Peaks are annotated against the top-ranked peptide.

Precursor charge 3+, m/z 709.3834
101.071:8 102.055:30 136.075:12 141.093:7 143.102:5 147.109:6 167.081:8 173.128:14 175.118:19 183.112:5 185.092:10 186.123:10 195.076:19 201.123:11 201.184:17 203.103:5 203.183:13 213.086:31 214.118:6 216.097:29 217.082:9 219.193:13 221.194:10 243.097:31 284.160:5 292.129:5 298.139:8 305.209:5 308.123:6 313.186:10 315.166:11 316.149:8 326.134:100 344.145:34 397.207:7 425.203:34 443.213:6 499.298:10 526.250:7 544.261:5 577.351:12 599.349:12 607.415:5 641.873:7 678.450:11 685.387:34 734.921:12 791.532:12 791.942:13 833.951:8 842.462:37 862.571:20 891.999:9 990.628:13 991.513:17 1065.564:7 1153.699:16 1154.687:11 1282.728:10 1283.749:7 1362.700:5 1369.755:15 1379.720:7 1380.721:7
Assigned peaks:
ion	m/z
imm. Q	101.07
imm. E	102.06
imm. Y	136.08
internal TV-CO	173.13
y1	175.12
internal TV-H2O	183.11
internal NV-CO	186.12
internal TV	201.12
internal NV	214.12
internal TN	216.10
internal SE	217.08
b2	243.10
internal YQ	292.13
cleaved tag	305.21
internal QAI	313.19
internal VTN	315.17
a3	316.15
b3-H2O	326.13
b3	344.15
b4-H2O	425.20
b4	443.21
b5-H2O	526.25
b5	544.26
y7^2	577.35
y2	607.42
y8^2	641.87
y3	678.45
y9^2	685.39
y10^2	734.92
y4	791.53
y11^2	791.94
y12-NH3^2	833.95
y12^2	842.46
y5	862.57
y13^2	892.00
y6	990.63
y7	1153.70
y8	1282.73
y9	1369.76
Possible peptides: {"(+42.01)-AETVTNVSEYQAIAK(+304.21)R": "99%"}
Chemical formula: C85[13C]7H152N25[15N]O31
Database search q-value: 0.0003
From protein: (S)-2-hydroxy-acid oxidase (LOC123105314, A0A3B6KNX6)
Residues: 2-17
Species: Triticum aestivum
Order not fixed by the main ion series: A1-E2

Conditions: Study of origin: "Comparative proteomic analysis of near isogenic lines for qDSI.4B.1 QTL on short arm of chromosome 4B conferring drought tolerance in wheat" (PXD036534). The biological material was derived from Triticum aestivum. Conditions of this sample: strain: near-isogenic line pair qDSI.4B.1-8; material: flag leaf; time: 7 days after anthesis; fraction: 8. The proteins had been digested by trypsin. Instrument = Q Exactive HF.